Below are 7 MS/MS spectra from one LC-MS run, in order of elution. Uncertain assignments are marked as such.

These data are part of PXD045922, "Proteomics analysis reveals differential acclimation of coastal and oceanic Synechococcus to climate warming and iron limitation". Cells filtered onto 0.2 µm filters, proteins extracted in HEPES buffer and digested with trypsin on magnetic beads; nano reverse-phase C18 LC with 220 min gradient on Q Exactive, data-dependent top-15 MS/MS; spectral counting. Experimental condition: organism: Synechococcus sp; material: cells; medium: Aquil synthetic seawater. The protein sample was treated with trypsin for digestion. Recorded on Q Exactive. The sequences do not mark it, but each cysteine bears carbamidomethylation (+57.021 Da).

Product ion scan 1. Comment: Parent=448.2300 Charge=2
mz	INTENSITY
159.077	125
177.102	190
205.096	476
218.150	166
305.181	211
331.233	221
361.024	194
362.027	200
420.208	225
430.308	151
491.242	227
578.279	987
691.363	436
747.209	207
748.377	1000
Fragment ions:
y2 +AK	218.150
y3 +S	305.181
y4 +N(+0.98)	420.208
y5 +A	491.242
y6 +S	578.279
y7 +L	691.363
y8 +G	748.377
b2 +FG	205.096
a2	177.102
internal SA	159.077
Suggested sequence: FGLSAN(+0.98)SAK
Reliability: 0.98
Next best: none found

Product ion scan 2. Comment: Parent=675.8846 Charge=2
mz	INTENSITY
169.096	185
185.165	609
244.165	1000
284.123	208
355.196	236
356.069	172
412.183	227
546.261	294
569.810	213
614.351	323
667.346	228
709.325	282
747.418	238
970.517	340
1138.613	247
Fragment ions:
y2 +PK	244.165
y6	614.351
y9 +DQI	970.517
y11 +PA	1138.613
y11++	569.810
y3-H2O	355.196
a2	185.165
internal PA	169.096
internal PAD	284.123
internal PADQ	412.183
Suggested sequence: VLPADQIAAVEPK
Reliability: 0.90
Next best: none found

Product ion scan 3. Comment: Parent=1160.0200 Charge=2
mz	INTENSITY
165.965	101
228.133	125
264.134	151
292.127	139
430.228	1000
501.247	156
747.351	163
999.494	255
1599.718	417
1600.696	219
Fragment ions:
y4	430.228
y9	999.494
y14	1599.718
b2 +QY	292.127
b4-H2O	501.247
a2	264.134
internal VQ	228.133
Suggested sequence: QYVQSNPDEVCPANWTPGEK
Reliability: 0.60
Next best: none found

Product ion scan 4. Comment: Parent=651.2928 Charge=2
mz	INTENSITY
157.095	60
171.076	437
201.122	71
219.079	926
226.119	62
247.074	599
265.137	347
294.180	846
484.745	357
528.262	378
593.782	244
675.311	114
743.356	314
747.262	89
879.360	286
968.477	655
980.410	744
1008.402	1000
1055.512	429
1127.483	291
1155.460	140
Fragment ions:
y2 +FK	294.180
y6	743.356
y8 +PQ	968.477
y8++	484.745
y9 +S	1055.512
y9++	528.262
y10++ +M	593.782
b2 +DM	247.074
b9	1008.402
b10 +F	1155.460
a2	219.079
a9	980.410
a10	1127.483
internal PQ	226.119
Suggested sequence: DMSPQALNEFK with a sodium ion in place of a proton (+21.982 Da) (unlocalised)
Reliability: 0.90
Next best: none found

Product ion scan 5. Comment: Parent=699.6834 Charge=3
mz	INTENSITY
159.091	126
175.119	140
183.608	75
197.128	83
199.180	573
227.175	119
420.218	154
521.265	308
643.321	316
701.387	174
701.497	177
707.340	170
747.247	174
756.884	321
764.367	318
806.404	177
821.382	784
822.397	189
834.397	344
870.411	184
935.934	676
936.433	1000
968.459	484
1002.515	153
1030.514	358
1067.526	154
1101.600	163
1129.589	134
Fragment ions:
y1 +R	175.119
y4 +SAS	420.218
y5 +T	521.265
y6 +W	707.340
y7 +G	764.367
y8 +G	821.382
y9 +F	968.459
y10 +V	1067.526
y17++	935.934
b2 +LI	227.175
b7	834.397
b9 +PV	1030.514
b10 +V	1129.589
a2	199.180
a7	806.404
a9	1002.515
internal VP	197.128
immonium W	159.091
y17++ isotope	936.433
Suggested sequence: LIDQDQVPVVFGGWTSASR + a sodium ion in place of a proton (+21.982 Da) (site open)
Reliability: 0.90
Next best: none found

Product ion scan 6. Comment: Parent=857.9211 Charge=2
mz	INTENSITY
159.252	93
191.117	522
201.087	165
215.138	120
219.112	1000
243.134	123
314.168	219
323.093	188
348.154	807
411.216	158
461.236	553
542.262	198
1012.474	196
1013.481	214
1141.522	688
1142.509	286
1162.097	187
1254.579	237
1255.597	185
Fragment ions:
y3 +TYK	411.216
y4 +M	542.262
y9	1012.474
y10 +Q(+0.98)	1141.522
b2 +FA	219.112
b3 +E	348.154
b4 +L	461.236
a2	191.117
internal AE	201.087
internal EL-CO	215.138
internal EL	243.134
internal AEL	314.168
y9 isotope	1013.481
Suggested sequence: FAELIQ(+0.98)AADNVMTYK
Reliability: 0.98
Next best: none found

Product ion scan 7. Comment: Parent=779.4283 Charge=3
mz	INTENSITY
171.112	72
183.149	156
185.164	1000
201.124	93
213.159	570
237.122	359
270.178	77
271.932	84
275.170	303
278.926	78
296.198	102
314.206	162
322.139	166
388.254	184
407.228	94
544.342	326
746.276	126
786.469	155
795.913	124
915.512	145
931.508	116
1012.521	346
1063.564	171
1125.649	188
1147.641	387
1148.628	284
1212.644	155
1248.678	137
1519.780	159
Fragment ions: -
Suggested sequence: unassigned